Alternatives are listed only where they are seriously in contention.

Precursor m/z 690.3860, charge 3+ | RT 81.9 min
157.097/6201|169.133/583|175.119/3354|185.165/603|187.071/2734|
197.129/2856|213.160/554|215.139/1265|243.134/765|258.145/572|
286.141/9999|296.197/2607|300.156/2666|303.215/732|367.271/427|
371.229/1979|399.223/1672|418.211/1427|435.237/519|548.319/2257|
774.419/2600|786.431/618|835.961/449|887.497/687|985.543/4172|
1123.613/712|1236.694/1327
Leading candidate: VGEIVTENALRLPEIPYR [99%]
Formula: C93H153N25O28
Calculated monoisotopic mass: 2068.1317 Da
Bonds covered: 10 of 17
Ions assigned:
286.141	b3
157.097	b2
985.543	y17 2+
175.119	y1
187.071	internal GE
300.156	internal GEI
774.419	y6
548.319	y4
371.229	a4
399.223	b4
418.211	y3-NH3
215.139	internal EI-CO
243.134	internal EI
887.497	y7
786.431	y13 2+
185.165	internal IV-CO
258.145	a3
213.160	internal IV
435.237	y3
835.961	y14 2+

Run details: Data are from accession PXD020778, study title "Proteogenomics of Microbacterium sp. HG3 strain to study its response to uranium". The analysed material came from Microbacterium sp. Sample conditions: strain: HG3. The protein sample was treated with trypsin for digestion. MS used: Q Exactive HF.